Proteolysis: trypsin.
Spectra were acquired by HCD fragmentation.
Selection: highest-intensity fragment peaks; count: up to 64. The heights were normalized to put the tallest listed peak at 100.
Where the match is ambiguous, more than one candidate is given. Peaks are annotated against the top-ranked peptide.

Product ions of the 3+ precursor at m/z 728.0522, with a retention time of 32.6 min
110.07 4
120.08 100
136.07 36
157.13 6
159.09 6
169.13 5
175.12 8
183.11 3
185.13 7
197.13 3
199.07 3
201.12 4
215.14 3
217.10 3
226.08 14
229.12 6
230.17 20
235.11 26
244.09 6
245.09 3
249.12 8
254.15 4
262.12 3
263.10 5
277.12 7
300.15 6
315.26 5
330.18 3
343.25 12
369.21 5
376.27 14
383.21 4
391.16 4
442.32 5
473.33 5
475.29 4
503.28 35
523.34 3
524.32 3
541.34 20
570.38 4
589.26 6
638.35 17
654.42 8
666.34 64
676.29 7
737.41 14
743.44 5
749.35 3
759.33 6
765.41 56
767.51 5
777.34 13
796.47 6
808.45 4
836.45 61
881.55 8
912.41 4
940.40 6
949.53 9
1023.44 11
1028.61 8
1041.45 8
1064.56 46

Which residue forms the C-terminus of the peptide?
Arginine (R).

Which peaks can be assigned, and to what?
m/z 175.12: y1 +R
m/z 541.34: y5
m/z 654.42: y6 +I
m/z 767.51: y7 +L
m/z 881.55: y8 +N
m/z 1028.61: y9 +F
m/z 589.26: b3 +(tmt)-DED
m/z 676.29: b4 +S
m/z 777.34: b5 +T
m/z 940.40: b6 +Y
m/z 1041.45: b7 +T
m/z 524.32: y5-NH3
m/z 759.33: b5-H2O
m/z 1023.44: b7-H2O
m/z 749.35: a5
m/z 912.41: a6
m/z 254.15: int PVG
m/z 120.08: F immonium
m/z 136.07: Y immonium
m/z 230.17: whole tag

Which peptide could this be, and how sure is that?
(tmt)-DEDSTYTLFNLIPVGLR
Chance of being right: 0.99

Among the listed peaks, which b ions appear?
b3, b4, b5, b6 and b7.